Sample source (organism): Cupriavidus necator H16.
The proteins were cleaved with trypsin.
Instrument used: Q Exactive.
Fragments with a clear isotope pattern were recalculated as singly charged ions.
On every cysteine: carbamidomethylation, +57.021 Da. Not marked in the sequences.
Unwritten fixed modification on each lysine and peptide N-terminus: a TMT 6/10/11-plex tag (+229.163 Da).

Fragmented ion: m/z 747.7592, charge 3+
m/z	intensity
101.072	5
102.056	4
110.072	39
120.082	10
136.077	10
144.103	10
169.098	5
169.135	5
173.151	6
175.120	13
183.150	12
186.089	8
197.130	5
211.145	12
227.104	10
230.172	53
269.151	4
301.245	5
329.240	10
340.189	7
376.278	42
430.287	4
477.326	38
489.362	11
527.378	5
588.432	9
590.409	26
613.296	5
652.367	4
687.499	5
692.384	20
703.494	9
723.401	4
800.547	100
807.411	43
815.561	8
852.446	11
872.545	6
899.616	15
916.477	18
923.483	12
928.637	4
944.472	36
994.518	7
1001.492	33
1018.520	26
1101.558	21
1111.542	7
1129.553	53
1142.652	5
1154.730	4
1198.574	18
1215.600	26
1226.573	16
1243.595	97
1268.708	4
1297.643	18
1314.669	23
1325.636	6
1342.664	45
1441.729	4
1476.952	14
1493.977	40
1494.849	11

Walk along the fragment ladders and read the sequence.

At charge 3+, a precursor m/z of 747.7592 gives a neutral mass of 2240.256 Da.

y ions, from the C-terminus, starting at water plus a proton (19.018):
y1 376.278: +357.260 = K(+229.16)
y2 477.326: +101.048 = T
y3 590.409: +113.083 = L/I
y4 703.494: +113.085 = L/I
y5 800.547: +97.053 = P
y6 899.616: +99.069 = V
Step from the last y ion to MH+: 1341.65 = a stretch of undetermined residues

b ions, from the N-terminus, starting at a proton (1.007):
b1 329.240: +328.233 = V with the terminal +229.16
b2 430.287: +101.047 = T
b4 692.384: +262.097 = possibly D + F, or M + M
b5 807.411: +115.027 = D
b6 944.472: +137.061 = H
b7 1001.492: +57.020 = G
b8 1129.553: +128.061 = Q
b9 1243.595: +114.042 = N
b10 1342.664: +99.069 = V
b11 1441.729: +99.065 = V

Sequence with mass gaps: VT<262.097>DHGQNVVPLLTK. Read L as L or I.

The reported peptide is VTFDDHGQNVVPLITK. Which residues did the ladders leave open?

FD weighs 262.095, for the gap of 262.097.
Whole peptide: calculated 2240.257 Da, measured 2240.256.

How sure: 99%
Peak assignments:
800.547,y5
1243.595,b9
1129.553,b8
230.172,cleaved tag
1342.664,b10
807.411,b5
376.278,y1
110.072,imm(H)
477.326,y2
944.472,b6
1001.492,b7
590.409,y3
1215.600,a9
1314.669,a10
1101.558,a8
692.384,b4
916.477,a6
1226.573,b9-NH3
899.616,y6
211.145,int(PL)
183.150,int(PL-CO)
120.082,imm(F)
329.240,b1
703.494,y4
186.089,int(GQ)
1111.542,b8-H2O
1325.636,b10-NH3
613.296,b9-H2O^2
301.245,a1
101.072,imm(Q)
197.130,int(VP)
169.135,int(VP-CO)
430.287,b2
1441.729,b11